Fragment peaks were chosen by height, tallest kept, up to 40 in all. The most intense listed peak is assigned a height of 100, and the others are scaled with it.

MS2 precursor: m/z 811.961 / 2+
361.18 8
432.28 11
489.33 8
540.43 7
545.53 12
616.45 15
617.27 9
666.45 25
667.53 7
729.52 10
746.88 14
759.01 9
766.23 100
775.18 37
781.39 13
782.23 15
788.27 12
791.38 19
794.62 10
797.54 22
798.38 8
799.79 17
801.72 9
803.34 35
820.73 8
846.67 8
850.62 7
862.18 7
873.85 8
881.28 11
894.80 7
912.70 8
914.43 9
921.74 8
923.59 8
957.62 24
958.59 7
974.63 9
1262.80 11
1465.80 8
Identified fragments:
666.45,y6
781.39,y7
1262.80,y12
361.18,b1
432.28,b2
545.53,b3
616.45,b4
729.52,b5
957.62,b7
803.34,prec-H2O++
667.53,y6 13C
958.59,b7 13C
What it could be:
* [TMT6plex]-MALALLDAVSSFR (0.99)
Mods: a TMT 6/10/11-plex tag on the N-terminus | Molecular formula: C70[13C]4H124N17[15N]O20S | Calculated monoisotopic mass: 1621.9065 Da | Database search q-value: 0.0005 | From protein: Atrial natriuretic peptide receptor 2 (NPR2, P20594) | Residues: 933-945 | Measured neutral mass: 1621.907 Da | Order not shown by the fragments: A8-R13

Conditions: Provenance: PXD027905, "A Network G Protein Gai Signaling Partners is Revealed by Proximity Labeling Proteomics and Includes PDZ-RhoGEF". The biological material was derived from Homo sapiens. For digestion, trypsin was used. Instrument: Orbitrap Fusion (fragmentation by CID). Fragments were measured at unit resolution, so match them within 0.5 m/z.